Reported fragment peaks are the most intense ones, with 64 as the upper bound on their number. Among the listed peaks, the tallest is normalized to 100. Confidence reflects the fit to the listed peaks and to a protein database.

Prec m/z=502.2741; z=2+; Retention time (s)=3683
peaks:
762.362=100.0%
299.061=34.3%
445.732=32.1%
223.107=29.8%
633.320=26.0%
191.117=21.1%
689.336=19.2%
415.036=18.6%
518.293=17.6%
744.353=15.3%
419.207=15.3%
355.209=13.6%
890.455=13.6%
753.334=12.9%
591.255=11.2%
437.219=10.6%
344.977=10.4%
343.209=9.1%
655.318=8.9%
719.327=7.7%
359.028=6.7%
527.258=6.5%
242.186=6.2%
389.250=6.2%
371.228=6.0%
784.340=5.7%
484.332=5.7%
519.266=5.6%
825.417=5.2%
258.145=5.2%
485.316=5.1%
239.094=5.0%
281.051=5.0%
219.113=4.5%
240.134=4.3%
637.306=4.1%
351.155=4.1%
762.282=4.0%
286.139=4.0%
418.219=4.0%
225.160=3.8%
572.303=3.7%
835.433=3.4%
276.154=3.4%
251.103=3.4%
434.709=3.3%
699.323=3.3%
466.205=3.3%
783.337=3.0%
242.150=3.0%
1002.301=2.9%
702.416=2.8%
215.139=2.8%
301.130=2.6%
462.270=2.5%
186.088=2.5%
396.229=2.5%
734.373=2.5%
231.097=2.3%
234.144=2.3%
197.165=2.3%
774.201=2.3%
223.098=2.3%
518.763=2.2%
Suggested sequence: LKEDETLR (very high)
Elemental formula: C42H74N12O16; Calculated monoisotopic mass: 1002.5346 Da; Precursor error: -0.9 ppm; Intensity explained: 43%; Bonds covered: 5 of 7; Species: Chlorobaculum tepidum; Termini: one end was not made by the enzyme; Order taken from the database: T6-R8
Labelled peaks:
389.250 y3+
518.293 y4+
633.320 y5+
762.362 y6+
890.455 y7+
445.732 y7++
242.186 b2+
371.228 b3+
744.353 y6-H2O+
437.219 y7-NH3++
225.160 b2-NH3+
699.323 b6-NH3+
215.139 internal-TL
231.097 internal-ET
240.134 internal-KE-H2O
258.145 internal-KE

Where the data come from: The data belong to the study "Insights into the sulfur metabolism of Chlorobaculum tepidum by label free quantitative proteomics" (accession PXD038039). Taxonomy: Chlorobaculum tepidum TLS. Sample conditions: material: whole cell lysate; time: 40 hours post incubation. The proteins underwent trypsin digestion. Note that fragmentation was by HCD.